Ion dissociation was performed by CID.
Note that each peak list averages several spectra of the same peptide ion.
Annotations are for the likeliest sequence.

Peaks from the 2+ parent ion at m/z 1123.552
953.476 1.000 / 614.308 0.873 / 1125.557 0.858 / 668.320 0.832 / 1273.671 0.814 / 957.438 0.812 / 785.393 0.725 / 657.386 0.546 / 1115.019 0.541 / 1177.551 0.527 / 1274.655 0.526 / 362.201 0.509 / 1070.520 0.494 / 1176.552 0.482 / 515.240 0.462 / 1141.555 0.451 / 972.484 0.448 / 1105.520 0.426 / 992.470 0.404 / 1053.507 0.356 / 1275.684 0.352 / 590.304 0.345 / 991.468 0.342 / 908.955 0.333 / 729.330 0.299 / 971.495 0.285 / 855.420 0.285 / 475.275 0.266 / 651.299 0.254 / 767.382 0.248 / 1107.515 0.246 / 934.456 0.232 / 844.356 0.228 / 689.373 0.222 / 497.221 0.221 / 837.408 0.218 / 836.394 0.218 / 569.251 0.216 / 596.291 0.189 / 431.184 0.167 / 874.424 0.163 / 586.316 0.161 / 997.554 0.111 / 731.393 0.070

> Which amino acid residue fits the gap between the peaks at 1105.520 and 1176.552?
That is a gap of 71.032, so it matches alanine (A) (residue mass 71.037).

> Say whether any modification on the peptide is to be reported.
No reportable modification.

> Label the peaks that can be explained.
y4	362.20
y5 +L	475.28
y6 +D	590.30
y7 +V	689.37
y9 +NM	934.46
y10 +G	991.47
y11 +N	1105.52
y12 +A	1176.55
b5	515.24
b6 +V	614.31
b7 +D	729.33
b8 +D	844.36
b9 +L	957.44
b10 +L	1070.52
b11 +A	1141.56
b5-H2O	497.22
b6-H2O	596.29
b10-NH3	1053.51
a6	586.32
precursor-NH3(2+)	1115.02
y10 M+1	992.47
y12 M+1	1177.55

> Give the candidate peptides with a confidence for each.
1. ASEQVVDDLLANGNMVDLAGSK - very strong

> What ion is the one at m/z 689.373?
The peak at m/z 689.373 belongs to y7, i.e. the last 7 residues (VDLAGSK), charge 1+.

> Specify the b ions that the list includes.
b5, b6, b7, b8, b9, b10 and b11.

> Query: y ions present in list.
y4, y5, y6, y7, y9, y10, y11 and y12.